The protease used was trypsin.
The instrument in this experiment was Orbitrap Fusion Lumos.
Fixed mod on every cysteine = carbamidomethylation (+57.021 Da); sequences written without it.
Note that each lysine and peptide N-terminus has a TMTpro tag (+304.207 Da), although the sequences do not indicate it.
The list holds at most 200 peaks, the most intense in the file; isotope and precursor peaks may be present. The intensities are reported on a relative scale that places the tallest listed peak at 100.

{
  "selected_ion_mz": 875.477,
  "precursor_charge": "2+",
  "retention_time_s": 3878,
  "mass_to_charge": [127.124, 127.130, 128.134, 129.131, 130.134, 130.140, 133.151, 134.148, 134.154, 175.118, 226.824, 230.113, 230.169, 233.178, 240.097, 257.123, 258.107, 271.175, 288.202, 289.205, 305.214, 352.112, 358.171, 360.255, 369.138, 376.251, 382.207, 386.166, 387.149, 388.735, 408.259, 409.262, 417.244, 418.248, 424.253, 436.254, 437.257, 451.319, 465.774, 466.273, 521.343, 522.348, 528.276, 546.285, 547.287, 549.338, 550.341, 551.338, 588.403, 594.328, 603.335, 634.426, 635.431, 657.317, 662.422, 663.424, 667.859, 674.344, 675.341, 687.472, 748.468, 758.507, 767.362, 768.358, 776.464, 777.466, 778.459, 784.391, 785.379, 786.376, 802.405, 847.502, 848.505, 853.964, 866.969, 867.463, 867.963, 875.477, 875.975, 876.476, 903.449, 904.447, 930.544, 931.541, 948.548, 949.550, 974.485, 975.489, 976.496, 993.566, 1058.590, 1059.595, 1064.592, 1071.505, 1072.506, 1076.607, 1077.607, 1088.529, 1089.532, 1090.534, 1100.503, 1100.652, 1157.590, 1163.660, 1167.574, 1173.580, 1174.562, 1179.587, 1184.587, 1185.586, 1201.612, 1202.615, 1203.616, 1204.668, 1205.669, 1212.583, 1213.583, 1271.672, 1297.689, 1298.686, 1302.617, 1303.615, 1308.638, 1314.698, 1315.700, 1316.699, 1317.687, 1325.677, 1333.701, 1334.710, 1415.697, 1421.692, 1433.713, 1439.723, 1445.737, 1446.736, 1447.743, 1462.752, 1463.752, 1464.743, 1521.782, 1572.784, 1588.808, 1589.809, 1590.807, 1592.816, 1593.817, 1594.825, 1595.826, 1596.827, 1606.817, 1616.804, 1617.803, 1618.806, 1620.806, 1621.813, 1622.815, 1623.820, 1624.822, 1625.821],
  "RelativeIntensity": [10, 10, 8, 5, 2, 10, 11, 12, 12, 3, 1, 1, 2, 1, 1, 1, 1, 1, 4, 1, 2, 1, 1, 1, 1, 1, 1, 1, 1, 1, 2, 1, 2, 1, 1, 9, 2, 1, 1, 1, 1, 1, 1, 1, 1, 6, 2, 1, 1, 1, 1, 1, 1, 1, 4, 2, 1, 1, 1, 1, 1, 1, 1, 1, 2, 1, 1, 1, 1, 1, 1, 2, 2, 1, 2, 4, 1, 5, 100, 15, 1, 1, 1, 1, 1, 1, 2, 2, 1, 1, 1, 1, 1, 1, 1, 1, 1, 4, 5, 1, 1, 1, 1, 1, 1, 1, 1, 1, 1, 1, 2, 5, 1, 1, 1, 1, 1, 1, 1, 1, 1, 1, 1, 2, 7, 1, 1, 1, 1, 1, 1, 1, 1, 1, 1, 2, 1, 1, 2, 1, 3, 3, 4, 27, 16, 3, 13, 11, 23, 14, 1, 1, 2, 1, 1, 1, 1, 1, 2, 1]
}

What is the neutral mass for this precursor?
That works out to 1748.939 Da: (m/z − 1.00728) × 2.

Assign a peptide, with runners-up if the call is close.
MLINATQQEELR - firm

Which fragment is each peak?
127.124 is reporter; 127.130 is reporter; 128.134 is reporter; 129.131 is reporter; 130.134 is reporter; 130.140 is reporter; 133.151 is reporter; 134.148 is reporter; 134.154 is reporter; 175.118 is y1; 271.175 is y2-NH3; 288.202 is y2; 289.205 is y2 isotope; 305.214 is tag ion; 358.171 is internal TQQ; 369.138 is internal QEE-H2O; 386.166 is internal QQE; 387.149 is internal QEE; 408.259 is a1; 409.262 is a1 isotope; 417.244 is y3; 418.248 is y3 isotope; 436.254 is b1; 437.257 is b1 isotope; 521.343 is a2; 522.348 is a2 isotope; 528.276 is y4-H2O; 546.285 is y4; 547.287 is y4 isotope; 549.338 is b2; 550.341 is b2 isotope; 634.426 is a3; 635.431 is a3 isotope; 657.317 is y5-NH3; 662.422 is b3; 663.424 is b3 isotope; 674.344 is y5; 675.341 is y5 isotope; 748.468 is a4; 776.464 is b4; 777.466 is b4 isotope; 784.391 is y6-H2O; 785.379 is y6-NH3; 786.376 is y6-NH3 isotope; 802.405 is y6; 847.502 is b5; 848.505 is b5 isotope; 866.969 is precursor-NH3^2+; 867.463 is precursor-NH3^2+ isotope; 867.963 is precursor-NH3^2+ 2nd isotope; 875.477 is precursor^2+; 903.449 is y7; 904.447 is y7 isotope; 930.544 is b6-H2O; 931.541 is b6-H2O isotope; 948.548 is b6; 949.550 is b6 isotope; 974.485 is y8; 975.489 is y8 isotope; 976.496 is y8 2nd isotope; 1058.590 is b7-H2O; 1071.505 is y9-NH3; 1072.506 is y9-NH3 isotope; 1076.607 is b7; 1077.607 is b7 isotope; 1088.529 is y9; 1184.587 is y10-NH3; 1185.586 is y10-NH3 isotope; 1201.612 is y10; 1204.668 is b8; 1314.698 is y11; 1315.700 is b9-H2O; 1316.699 is b9-H2O isotope; 1333.701 is b9; 1462.752 is b10
Probable second peptide in the scan: AVLVAGGVEAEK (2+, m/z 876.03): 451.319 is y1; 588.403 is b3; 687.472 is b4; 758.507 is b5; 1064.592 is y8; 1163.660 is y9